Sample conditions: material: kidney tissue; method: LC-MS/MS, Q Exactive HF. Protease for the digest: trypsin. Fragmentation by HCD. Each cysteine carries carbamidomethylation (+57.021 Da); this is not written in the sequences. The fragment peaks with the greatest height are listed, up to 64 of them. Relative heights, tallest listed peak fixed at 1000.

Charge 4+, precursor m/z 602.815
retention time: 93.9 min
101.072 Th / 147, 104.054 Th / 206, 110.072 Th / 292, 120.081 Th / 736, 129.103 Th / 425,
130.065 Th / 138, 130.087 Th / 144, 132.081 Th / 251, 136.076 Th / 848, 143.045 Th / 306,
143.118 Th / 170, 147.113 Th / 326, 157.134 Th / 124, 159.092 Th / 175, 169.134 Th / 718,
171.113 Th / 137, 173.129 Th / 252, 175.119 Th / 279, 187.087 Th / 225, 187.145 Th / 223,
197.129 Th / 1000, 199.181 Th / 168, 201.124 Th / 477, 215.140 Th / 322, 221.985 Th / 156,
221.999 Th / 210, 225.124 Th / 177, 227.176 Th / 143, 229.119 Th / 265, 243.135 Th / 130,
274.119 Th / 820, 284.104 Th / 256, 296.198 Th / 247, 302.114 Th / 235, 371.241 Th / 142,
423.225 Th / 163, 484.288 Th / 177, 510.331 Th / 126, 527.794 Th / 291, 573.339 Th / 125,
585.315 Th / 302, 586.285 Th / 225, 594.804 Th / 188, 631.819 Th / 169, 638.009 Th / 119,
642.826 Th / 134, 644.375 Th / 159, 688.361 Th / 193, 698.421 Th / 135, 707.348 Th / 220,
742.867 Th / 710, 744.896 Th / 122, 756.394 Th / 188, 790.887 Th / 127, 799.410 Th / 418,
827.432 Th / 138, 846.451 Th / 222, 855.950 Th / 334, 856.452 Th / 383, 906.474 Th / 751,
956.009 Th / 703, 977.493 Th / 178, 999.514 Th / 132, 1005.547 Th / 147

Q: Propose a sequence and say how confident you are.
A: DWPVVTLIAEDDRHYNIPVR (99%)

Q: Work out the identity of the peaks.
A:
m/z 175.119: y1
m/z 371.241: y3
m/z 527.794: y8^2
m/z 585.315: y9^2
m/z 642.826: y10^2
m/z 707.348: y11^2
m/z 742.867: y12^2
m/z 799.410: y13^2
m/z 855.950: y14^2
m/z 906.474: y15^2
m/z 956.009: y16^2
m/z 1005.547: y17^2
m/z 302.114: b2
m/z 284.104: b2-H2O
m/z 274.119: a2
m/z 296.198: PVV internal
m/z 510.331: PVVTL internal
m/z 110.072: immonium H
m/z 136.076: immonium Y
m/z 159.092: immonium W
m/z 856.452: y14^2 iso1

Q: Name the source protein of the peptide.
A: Ubiquitin thioesterase otulin (OTULIN, Q96BN8), residues 326 to 345.

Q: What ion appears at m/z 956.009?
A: Peak m/z 956.009 -> y16^2: the last 16 residues (VTLIAEDDRHYNIPVR), charge 2+.